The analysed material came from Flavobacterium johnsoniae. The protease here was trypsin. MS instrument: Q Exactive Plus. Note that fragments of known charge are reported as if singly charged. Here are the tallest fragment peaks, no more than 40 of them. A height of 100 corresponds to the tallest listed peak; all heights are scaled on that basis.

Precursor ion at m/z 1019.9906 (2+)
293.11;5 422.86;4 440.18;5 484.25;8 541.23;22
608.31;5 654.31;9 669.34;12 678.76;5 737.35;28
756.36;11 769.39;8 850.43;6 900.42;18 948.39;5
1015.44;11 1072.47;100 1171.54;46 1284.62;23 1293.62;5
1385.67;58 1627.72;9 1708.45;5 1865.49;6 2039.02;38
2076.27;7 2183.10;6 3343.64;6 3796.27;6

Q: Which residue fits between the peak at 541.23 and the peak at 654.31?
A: For a gap of 113.08, the match is leucine or isoleucine (L/I), with residue mass 113.08.

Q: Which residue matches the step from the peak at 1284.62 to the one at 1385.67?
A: The distance between the peaks is 101.05, which fits the residue mass of threonine (T), 101.05.

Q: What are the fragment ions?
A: 669.34 y5; 756.36 y6; 900.42 y8; 1015.44 y9; 1072.47 y10; 1171.54 y11; 1284.62 y12; 1385.67 y13; 541.23 b4; 654.31 b5; 737.35 b6-H2O; 850.43 b7-H2O; 293.11 YE internal; 440.18 FYE internal

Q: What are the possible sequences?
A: TFYEITIVGDGSSPYSFR [high]

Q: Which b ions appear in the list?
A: b4 and b5.